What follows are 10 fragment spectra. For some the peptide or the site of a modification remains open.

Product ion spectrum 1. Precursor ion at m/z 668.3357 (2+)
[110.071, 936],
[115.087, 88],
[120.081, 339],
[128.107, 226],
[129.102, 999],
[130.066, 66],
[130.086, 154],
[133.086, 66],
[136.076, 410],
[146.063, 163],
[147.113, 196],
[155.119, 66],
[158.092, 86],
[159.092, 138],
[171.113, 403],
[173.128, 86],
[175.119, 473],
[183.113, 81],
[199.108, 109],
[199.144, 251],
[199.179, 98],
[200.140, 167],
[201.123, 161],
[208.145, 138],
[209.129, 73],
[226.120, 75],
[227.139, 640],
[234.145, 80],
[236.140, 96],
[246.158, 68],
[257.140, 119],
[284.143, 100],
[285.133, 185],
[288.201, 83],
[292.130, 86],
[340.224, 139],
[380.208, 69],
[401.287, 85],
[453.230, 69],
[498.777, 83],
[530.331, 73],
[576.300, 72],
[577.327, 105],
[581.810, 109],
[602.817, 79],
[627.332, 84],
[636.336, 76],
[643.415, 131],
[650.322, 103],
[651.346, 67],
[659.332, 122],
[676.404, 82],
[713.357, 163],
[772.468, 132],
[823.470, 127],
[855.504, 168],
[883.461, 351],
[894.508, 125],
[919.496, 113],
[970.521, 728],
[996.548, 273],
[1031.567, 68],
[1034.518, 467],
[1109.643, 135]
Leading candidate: (+42.01)-MKDM(+15.99)ELELLR (85%) / MK(+42.01)DM(+15.99)ELELLR (5%)
PTMs: acetylation on the N-terminus and oxidation on M4
Chemical formula: C56H98N14O19S2
Species: Homo sapiens
Residues the ladder does not order: none
Assigned peaks for the leading candidate: 970.521 [y8-CH4SO] | 175.119 [y1] | 1034.518 [y8] | 146.063 [a1] | 772.468 [y6] | 643.415 [y5] | 659.332 [parent-H2O^2] | 919.496 [y7] | 581.810 [y9^2] | 284.143 [b2-H2O] | 158.092 [y1-NH3] | 401.287 [y3] | 288.201 [y2] | 636.336 [parent-CH4SO^2] | 530.331 [y4]

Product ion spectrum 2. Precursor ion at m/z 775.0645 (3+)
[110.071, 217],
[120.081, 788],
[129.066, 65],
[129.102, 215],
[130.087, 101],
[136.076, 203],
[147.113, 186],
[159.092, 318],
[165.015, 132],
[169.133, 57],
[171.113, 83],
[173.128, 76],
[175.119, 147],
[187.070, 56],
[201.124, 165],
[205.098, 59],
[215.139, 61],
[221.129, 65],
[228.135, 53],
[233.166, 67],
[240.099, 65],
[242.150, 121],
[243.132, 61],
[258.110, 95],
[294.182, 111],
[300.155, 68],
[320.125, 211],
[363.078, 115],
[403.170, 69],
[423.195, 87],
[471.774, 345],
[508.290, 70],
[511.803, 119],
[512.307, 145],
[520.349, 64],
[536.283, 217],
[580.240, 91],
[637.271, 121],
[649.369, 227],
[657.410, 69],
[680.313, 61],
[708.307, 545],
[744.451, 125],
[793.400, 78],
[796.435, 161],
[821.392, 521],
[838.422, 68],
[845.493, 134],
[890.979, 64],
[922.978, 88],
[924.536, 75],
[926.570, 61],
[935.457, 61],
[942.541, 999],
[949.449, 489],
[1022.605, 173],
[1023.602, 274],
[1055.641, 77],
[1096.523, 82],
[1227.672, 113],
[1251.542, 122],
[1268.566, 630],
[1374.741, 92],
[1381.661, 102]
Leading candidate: (+27.99)-TQANHGALQFGDIPTSHLLFK (75%) / T(+27.99)QANHGALQFGDIPTSHLLFK (10%)
Species: Homo sapiens
Assigned peaks for the leading candidate: 942.541 [y8] | 120.081 [imm. F] | 1268.566 [b12] | 708.307 [b7] | 821.392 [b8] | 949.449 [b9] | 471.774 [y8^2] | 649.369 [internal-PTSHLL] | 110.071 [imm. H] | 536.283 [internal-PTSHL] | 129.102 [y1-H2O] | 320.125 [internal-FGD] | 147.113 [y1] | 845.493 [y7] | 1251.542 [b12-NH3] | 242.150 [internal-LQ] | 637.271 [b6] | 1227.672 [y11] | 294.182 [y2] | 1381.661 [b13] | 130.087 [y1-NH3] | 258.110 [b2] | 1374.741 [y12] | 1096.523 [b10] | 793.400 [a8] | 924.536 [y8-H2O] | 657.410 [y5] | 129.066 [internal-GA] | 240.099 [b2-H2O] | 520.349 [y4] | 680.313 [a7] | 205.098 [internal-FG]

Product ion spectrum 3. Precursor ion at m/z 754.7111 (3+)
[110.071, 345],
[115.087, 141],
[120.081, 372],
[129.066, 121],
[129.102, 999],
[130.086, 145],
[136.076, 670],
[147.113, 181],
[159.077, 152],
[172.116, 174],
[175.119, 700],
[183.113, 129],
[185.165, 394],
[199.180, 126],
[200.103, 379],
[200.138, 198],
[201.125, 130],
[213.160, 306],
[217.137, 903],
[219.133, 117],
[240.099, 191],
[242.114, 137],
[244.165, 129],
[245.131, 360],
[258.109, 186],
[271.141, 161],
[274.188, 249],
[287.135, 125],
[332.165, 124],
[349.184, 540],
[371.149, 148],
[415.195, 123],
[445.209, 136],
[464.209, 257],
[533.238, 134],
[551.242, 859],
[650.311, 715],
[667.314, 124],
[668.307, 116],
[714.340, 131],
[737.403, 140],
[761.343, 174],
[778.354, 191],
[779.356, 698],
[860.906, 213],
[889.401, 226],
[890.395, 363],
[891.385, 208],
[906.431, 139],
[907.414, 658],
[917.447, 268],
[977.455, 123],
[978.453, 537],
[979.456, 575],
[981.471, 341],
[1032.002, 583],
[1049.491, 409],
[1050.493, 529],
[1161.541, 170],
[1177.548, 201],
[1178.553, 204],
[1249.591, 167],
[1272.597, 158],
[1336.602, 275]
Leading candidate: AKTQIN(+0.98)SQLRPMMSELEER (40%) / AKTQINSQ(+0.98)LRPMMSELEER (35%)
Assigned peaks for the leading candidate: 175.119 [y1] | 1032.002 [y17^2] | 981.471 [y16^2] | 917.447 [y15^2] | 860.906 [y14^2] | 200.138 [b2] | 183.113 [b2-NH3] | 287.135 [y2-NH3] | 415.195 [y3-H2O]

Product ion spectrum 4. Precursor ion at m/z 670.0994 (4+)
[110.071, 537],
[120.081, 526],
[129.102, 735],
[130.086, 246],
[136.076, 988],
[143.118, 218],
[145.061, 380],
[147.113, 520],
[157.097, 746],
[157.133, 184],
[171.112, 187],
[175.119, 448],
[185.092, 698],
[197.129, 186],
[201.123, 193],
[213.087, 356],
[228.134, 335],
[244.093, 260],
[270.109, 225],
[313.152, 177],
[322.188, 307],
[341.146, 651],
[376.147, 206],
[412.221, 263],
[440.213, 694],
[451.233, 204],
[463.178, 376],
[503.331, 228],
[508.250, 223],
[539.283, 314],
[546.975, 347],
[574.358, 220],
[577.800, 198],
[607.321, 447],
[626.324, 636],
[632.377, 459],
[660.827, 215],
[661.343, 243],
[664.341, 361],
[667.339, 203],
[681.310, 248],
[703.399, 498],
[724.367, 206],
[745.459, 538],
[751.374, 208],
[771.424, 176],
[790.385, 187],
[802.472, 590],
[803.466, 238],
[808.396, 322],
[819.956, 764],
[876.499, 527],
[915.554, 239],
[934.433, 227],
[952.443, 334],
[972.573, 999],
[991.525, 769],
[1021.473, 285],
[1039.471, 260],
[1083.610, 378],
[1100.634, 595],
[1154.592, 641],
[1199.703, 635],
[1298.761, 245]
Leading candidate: ALHEGVGSGSGSPDGAVVQGLVEK(+57.02)LEK (70%)
Assigned peaks: 972.573 [y8] | 819.956 [y15^2] | 157.097 [internal-GV] | 129.102 [y1-H2O] | 185.092 [internal-SP] | 440.213 [internal-PDGAV] | 341.146 [internal-PDGA] | 1199.703 [y10] | 1100.634 [y9] | 802.472 [y6] | 110.071 [imm. H] | 147.113 [y1] | 703.399 [y5] | 607.321 [b6] | 145.061 [internal-GS] | 1083.610 [y9-NH3] | 664.341 [b7] | 213.087 [internal-PD] | 546.975 [y15^3] | 228.134 [internal-VQ] | 952.443 [b11] | 808.396 [b9] | 539.283 [internal-PDGAVV] | 322.188 [b3] | 1021.473 [b12-H2O] | 244.093 [internal-DGA] | 1039.471 [b12] | 681.310 [b16-H2O^2] | 130.086 [y1-NH3] | 1298.761 [y11] | 915.554 [y7] | 934.433 [b11-H2O] | 270.109 [internal-PDG] | 508.250 [b5] | 574.358 [y4] | 143.118 [internal-AV-CO] | 751.374 [b8] | 451.233 [b4] | 790.385 [b9-H2O] | 171.112 [internal-AV] | 157.133 [a2] | 771.424 [y14^2]

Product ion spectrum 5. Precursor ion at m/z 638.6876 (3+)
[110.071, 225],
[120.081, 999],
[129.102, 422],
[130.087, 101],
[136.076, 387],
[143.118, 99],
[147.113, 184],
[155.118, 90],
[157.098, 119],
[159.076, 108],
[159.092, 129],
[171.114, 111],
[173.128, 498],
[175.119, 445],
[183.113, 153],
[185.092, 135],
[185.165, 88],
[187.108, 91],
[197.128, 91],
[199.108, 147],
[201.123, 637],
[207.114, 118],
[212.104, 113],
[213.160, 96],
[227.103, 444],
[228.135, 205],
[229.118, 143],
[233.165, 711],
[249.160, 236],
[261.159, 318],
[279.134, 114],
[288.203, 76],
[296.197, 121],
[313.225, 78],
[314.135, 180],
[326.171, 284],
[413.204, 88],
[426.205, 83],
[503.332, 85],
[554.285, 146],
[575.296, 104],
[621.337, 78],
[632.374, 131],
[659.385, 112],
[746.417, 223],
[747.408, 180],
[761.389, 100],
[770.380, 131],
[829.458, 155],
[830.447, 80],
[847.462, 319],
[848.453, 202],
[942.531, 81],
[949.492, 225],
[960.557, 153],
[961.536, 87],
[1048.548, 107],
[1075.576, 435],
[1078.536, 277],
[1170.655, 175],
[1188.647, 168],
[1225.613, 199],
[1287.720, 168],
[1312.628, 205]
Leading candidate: LSLSPEVLDLTSNSLK(+42.01)R (55%)
Assigned peaks: 201.123 [b2] | 173.128 [a2] | 175.119 [y1] | 1075.576 [y9] | 847.462 [y7] | 326.171 [internal-PEV] | 746.417 [y6] | 314.135 [internal-SPE] | 1170.655 [y10-H2O] | 1188.647 [y10] | 1287.720 [y11] | 829.458 [y7-H2O] | 183.113 [b2-H2O] | 960.557 [y8] | 554.285 [internal-PEVLD] | 296.197 [b3-H2O] | 659.385 [y5] | 143.118 [imm. K(ac)] | 413.204 [internal-SPEV] | 942.531 [y8-H2O]

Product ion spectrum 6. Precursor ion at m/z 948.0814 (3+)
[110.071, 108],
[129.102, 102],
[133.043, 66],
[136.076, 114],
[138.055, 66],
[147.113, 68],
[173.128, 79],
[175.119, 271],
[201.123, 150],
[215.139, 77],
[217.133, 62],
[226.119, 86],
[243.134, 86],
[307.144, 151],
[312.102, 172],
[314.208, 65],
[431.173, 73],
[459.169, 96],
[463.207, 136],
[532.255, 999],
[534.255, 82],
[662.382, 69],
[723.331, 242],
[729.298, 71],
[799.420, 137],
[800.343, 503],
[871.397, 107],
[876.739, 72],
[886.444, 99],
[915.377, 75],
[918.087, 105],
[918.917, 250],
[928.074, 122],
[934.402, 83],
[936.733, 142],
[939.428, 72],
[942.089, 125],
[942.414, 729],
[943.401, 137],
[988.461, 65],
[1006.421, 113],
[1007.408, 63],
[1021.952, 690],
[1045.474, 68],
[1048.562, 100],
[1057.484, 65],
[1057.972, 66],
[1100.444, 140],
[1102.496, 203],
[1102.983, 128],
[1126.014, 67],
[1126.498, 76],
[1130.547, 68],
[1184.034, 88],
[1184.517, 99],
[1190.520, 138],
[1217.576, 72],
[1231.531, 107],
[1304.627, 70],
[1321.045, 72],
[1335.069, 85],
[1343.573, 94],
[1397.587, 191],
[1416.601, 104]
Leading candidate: unassigned

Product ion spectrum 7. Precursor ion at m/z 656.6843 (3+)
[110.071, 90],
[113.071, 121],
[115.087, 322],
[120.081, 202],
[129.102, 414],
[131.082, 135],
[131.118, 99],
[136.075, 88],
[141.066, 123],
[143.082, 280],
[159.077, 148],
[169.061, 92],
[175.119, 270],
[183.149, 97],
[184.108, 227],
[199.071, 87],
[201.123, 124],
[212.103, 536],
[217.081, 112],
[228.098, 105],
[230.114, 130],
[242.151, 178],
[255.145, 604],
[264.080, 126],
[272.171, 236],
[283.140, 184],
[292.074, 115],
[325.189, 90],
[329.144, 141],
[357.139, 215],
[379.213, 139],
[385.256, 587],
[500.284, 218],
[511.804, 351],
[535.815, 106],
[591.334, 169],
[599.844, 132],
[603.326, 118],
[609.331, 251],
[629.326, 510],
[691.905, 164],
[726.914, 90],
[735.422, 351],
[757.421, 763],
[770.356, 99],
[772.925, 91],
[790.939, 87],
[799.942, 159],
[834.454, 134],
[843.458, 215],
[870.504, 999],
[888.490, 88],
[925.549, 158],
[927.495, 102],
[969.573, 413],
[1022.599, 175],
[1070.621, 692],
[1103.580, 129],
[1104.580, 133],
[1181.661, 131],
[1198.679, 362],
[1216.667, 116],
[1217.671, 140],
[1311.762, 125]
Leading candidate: AASAS(-18.01)ESALQTVIKEDLPR (60%) / AASASE(-18.01)SALQTVIKEDLPR (25%)
Species: Homo sapiens
Assigned peaks for the leading candidate: 870.504 [y7] | 757.421 [y6] | 1070.621 [y9] | 255.145 [y2-NH3] | 385.256 [y3] | 212.103 [b3-H2O] | 629.326 [y5] | 969.573 [y8] | 1198.679 [y10] | 735.422 [y13^2] | 115.087 [a2] | 143.082 [b2] | 175.119 [y1] | 609.331 [y17^3] | 272.171 [y2] | 500.284 [y4] | 357.139 [internal-SAS(-18.01)E] | 283.140 [b4-H2O] | 242.151 [internal-LQ] | 591.334 [y10-NH3^2] | 691.905 [y12^2] | 799.942 [y14^2] | 159.077 [internal-AS] | 379.213 [y6^2] | 131.082 [internal-AS-CO] | 834.454 [y15^2] | 599.844 [y10^2] | 1181.661 [y10-NH3] | 230.114 [b3] | 1311.762 [y11] | 201.123 [internal-TV] | 141.066 [internal-AS(-18.01)] | 113.071 [internal-AS(-18.01)-CO] | 217.081 [internal-ES] | 535.815 [y9^2] | 228.098 [internal-SAS(-18.01)] | 726.914 [y13-NH3^2] | 199.071 [internal-S(-18.01)E] | 790.939 [y14-H2O^2]

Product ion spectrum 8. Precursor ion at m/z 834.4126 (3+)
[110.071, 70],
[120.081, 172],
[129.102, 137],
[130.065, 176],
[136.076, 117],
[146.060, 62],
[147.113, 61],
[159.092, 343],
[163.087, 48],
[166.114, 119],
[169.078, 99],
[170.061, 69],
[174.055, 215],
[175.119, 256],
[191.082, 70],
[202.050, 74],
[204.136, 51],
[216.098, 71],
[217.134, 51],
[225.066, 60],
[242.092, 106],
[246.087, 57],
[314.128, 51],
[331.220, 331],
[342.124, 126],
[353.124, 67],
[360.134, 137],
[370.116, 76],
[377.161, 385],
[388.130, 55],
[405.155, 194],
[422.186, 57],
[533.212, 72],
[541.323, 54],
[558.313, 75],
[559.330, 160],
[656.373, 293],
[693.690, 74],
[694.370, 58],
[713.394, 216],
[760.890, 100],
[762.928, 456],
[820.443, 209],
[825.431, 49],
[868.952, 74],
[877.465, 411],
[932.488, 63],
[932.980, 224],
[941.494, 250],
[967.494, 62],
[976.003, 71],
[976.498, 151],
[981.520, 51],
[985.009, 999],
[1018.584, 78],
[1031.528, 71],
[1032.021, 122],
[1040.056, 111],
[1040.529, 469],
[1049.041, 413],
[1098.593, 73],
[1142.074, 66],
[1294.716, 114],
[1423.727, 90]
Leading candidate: W(+31.99)WQSQNDVNPVSLQLDLDRR (75%) / WW(+31.99)QSQNDVNPVSLQLDLDRR (15%)
Species: Homo sapiens
Assigned peaks for the leading candidate: 985.009 [y17^2] | 1040.529 [y18-NH3^2] | 762.928 [y13^2] | 1049.041 [y18^2] | 877.465 [y15^2] | 377.161 [a2] | 159.092 [imm. W] | 331.220 [y2] | 656.373 [y11^2] | 175.119 [y1] | 941.494 [y16^2] | 932.980 [y16-NH3^2] | 713.394 [y12^2] | 820.443 [y14^2] | 405.155 [b2] | 559.330 [y4] | 976.498 [y17-NH3^2] | 166.114 [y2^2] | 1294.716 [y11-NH3] | 558.313 [y9^2] | 868.952 [y15-NH3^2] | 1098.593 [y9-NH3] | 533.212 [b3] | 216.098 [internal-QS] | 976.003 [y17-H2O^2] | 191.082 [a1] | 1142.074 [y19^2] | 932.488 [y16-H2O^2] | 541.323 [y4-H2O]

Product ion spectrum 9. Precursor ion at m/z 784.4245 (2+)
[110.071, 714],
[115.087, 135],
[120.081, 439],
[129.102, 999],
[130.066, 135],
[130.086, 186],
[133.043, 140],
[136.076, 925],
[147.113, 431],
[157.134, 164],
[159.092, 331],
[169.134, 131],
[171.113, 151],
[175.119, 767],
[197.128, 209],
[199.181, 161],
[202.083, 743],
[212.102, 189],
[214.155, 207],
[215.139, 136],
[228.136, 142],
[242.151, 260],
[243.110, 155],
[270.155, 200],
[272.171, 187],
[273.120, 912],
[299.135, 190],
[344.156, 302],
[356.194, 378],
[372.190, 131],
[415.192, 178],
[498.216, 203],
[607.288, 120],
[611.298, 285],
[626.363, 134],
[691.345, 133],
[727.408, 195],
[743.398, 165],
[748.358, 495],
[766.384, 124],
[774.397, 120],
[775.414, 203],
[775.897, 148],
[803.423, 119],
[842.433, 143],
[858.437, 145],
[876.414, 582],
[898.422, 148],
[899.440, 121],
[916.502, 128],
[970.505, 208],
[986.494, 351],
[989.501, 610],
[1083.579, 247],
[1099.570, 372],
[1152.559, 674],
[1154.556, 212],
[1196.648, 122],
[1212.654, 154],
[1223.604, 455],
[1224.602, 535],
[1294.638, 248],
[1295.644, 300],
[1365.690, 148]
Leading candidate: unknown

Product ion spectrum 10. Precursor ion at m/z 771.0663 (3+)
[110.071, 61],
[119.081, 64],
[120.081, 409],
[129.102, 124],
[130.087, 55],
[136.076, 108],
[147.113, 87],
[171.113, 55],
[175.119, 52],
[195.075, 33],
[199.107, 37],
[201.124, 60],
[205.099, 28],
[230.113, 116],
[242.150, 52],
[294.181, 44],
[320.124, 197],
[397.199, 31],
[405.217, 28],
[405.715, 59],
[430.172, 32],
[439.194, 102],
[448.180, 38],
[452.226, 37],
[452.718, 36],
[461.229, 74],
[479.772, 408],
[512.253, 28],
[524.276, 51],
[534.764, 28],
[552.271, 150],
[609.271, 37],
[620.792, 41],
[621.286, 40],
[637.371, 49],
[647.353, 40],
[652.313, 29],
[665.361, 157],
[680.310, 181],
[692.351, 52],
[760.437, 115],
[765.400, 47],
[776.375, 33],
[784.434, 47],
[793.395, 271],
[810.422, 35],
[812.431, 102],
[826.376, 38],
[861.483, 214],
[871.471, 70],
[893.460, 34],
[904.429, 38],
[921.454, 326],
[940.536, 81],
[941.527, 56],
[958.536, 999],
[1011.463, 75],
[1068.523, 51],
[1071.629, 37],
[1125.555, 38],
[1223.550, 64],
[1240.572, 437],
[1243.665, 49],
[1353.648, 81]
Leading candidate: TQANHGALQFGDIPTSH(+15.99)LLFK (70%)
Assigned peaks: 958.536 [y8] | 1240.572 [b12] | 120.081 [imm. F] | 479.772 [y8^2] | 921.454 [b9] | 793.395 [b8] | 861.483 [y7] | 320.124 [internal-FGD] | 680.310 [b7] | 665.361 [internal-PTSH(+15.99)LL] | 129.102 [y1-H2O] | 230.113 [b2] | 760.437 [y6] | 439.194 [internal-PTSH(+15.99)] | 147.113 [y1] | 1353.648 [b13] | 461.229 [b9^2] | 871.471 [y16-H2O^2] | 1223.550 [b12-NH3] | 110.071 [imm. H] | 130.087 [y1-NH3] | 171.113 [internal-PT-CO] | 242.150 [internal-LQ] | 1068.523 [b10] | 1243.665 [y11] | 765.400 [a8] | 294.181 [y2] | 620.792 [b12^2] | 904.429 [b9-NH3] | 448.180 [internal-QFGD] | 452.226 [b9-H2O^2] | 199.107 [internal-PT] | 609.271 [b6] | 1071.629 [y9] | 452.718 [b9-NH3^2] | 893.460 [a9] | 776.375 [b15^2] | 397.199 [b8^2] | 652.313 [a7] | 205.099 [internal-FG] | 534.764 [b10^2]

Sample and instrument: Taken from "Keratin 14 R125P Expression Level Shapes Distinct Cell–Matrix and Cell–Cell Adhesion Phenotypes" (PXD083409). The material is from Homo sapiens. The peptides result from digestion with trypsin. Tandem mass spectra were obtained on Q Exactive HF.